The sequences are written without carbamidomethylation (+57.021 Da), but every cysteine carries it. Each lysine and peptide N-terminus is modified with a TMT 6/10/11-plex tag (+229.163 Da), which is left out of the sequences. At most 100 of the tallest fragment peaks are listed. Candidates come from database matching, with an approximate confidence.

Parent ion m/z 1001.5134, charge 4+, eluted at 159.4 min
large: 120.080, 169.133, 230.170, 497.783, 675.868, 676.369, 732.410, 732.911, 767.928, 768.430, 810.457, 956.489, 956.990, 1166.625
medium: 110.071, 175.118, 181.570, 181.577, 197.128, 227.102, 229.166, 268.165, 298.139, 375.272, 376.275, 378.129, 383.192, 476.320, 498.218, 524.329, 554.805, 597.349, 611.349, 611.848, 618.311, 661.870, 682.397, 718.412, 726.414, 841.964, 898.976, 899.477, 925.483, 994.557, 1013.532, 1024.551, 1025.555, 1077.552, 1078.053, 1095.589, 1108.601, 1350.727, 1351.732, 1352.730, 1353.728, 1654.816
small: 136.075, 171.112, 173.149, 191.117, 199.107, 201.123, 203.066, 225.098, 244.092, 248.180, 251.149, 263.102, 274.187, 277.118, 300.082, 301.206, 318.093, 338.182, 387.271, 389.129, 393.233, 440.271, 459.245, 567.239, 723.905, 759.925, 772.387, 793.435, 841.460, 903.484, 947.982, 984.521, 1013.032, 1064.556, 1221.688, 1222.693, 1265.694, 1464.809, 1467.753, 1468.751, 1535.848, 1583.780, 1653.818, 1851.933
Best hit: YKEDNIELAFDDLEPVADDSVAAVDQASHLVR
Posterior probability: 99%
Close rivals: nothing close
Molecular formula: C170[13C]8H278N42[15N]2O60
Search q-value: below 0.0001
Protein: Unconventional myosin-XVIIIa (Myo18a, Q9JMH9)
Species: Mus musculus
Explained peaks:
m/z 110.071: imm. H
m/z 120.080: imm. F
m/z 136.075: imm. Y
m/z 169.133: internal-PV-CO
m/z 171.112: internal-VA
m/z 175.118: y1
m/z 197.128: internal-PV
m/z 199.107: internal-EP-CO
m/z 203.066: internal-DS
m/z 225.098: internal-SH
m/z 227.102: internal-EP
m/z 230.170: tag ion
m/z 244.092: internal-DQ
m/z 251.149: internal-HL
m/z 263.102: internal-FD
m/z 268.165: internal-PVA
m/z 274.187: y2
m/z 300.082: internal-DDS-H2O
m/z 318.093: internal-DDS
m/z 338.182: internal-SHL
m/z 378.129: internal-FDD
m/z 383.192: internal-PVAD
m/z 387.271: y3
m/z 389.129: internal-ADDS
m/z 393.233: b1
m/z 440.271: b3++
m/z 497.783: b4++
m/z 498.218: internal-PVADD
m/z 524.329: y4
m/z 554.805: b5++
m/z 611.349: b6++
m/z 611.848: b6++ 13C
m/z 675.868: b7++
m/z 676.369: b7++ 13C
m/z 682.397: y6
m/z 732.410: b8++
m/z 732.911: b8++ 13C
m/z 767.928: b9++
m/z 768.430: b9++ 13C
m/z 793.435: y7-NH3
m/z 810.457: y7
m/z 841.460: b10++
m/z 841.964: b10++ 13C
m/z 898.976: b11++
m/z 899.477: b11++ 13C
m/z 925.483: y8
m/z 947.982: b12-NH3++
m/z 956.489: b12++
m/z 956.990: b12++ 13C
m/z 994.557: b4
m/z 1013.032: b13++
m/z 1013.532: b13++ 13C
m/z 1024.551: y9
m/z 1025.555: y9 13C
m/z 1077.552: b14++
m/z 1078.053: b14++ 13C
m/z 1095.589: y10
m/z 1108.601: b5
m/z 1166.625: y11
m/z 1221.688: b6
m/z 1222.693: b6 13C
m/z 1265.694: y12
m/z 1350.727: b7
m/z 1351.732: b7 13C
m/z 1352.730: y13
m/z 1353.728: y13 13C
m/z 1467.753: y14
m/z 1468.751: y14 13C
m/z 1653.818: y16
m/z 1654.816: y16 13C

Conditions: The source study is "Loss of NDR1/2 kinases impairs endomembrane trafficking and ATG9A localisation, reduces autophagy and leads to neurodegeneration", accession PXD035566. Sample species: Mus musculus. Sample details: strain: C57BL/6J background; material: hippocampus; time: postnatal day 20; extract: total proteome (phospho-enrichment flow-through), high-pH reversed-phase fraction; tmt mix: 5 control and 5 Ndr1/2 double knockout hippocampi; fraction: high-pH fraction 4. Proteolysis was carried out with trypsin. Note that the data were acquired on Orbitrap Eclipse with HCD fragmentation.